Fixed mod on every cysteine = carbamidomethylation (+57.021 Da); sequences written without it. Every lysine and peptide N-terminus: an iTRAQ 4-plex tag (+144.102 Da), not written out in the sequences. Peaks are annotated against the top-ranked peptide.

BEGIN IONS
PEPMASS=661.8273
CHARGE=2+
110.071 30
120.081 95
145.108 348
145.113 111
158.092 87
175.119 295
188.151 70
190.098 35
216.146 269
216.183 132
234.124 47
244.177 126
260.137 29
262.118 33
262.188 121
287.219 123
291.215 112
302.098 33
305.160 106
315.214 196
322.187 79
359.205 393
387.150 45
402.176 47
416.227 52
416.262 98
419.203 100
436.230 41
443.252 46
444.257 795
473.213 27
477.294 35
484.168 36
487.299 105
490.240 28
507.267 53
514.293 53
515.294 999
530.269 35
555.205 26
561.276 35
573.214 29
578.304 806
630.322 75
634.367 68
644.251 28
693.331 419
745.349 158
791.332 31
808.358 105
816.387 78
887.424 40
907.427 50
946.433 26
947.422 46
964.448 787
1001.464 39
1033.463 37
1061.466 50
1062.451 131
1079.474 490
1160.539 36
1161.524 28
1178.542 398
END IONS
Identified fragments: 120.08 -> immonium F | 145.11 -> whole tag | 158.09 -> y1-NH3 | 175.12 -> y1 | 216.18 -> a1 | 234.12 -> NF-CO internal | 244.18 -> b1 | 262.12 -> NF internal | 302.10 -> DDA internal | 305.16 -> y2-NH3 | 322.19 -> y2 | 359.21 -> b2 | 387.15 -> N[+0.9840]GVD internal | 416.23 -> b3 | 419.20 -> y3-NH3 | 436.23 -> y3 | 487.30 -> a4 | 490.24 -> y4-NH3 | 507.27 -> y4 | 515.29 -> b4 | 561.28 -> y5-NH3 | 578.30 -> y5 | 630.32 -> b5 | 693.33 -> y6 | 745.35 -> b6 | 791.33 -> y7-NH3 | 808.36 -> y7 | 816.39 -> b7 | 887.42 -> b8 | 907.43 -> y8 | 946.43 -> y9-H2O | 947.42 -> y9-NH3 | 964.45 -> y9 | 1001.46 -> b9 | 1061.47 -> y10-H2O | 1062.45 -> y10-NH3 | 1079.47 -> y10
Peptide: VN[+0.9840]GVDDAANFR (almost certain, 99%)
Mods: deamidation on N2
Elemental formula: C53[13C]3H87N16[15N]O20
Error: +1.2 ppm
Matched intensity: 69%
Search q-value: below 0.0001
Organism: Mus musculus
Observed mass: 1321.640 Da

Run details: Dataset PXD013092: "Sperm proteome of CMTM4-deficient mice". The material is from Mus musculus. Conditions of this sample: material: sperm; itraq mix: Cmtm4 knockout and wild type. The digest was prepared with trypsin. Spectra were acquired on Q Exactive.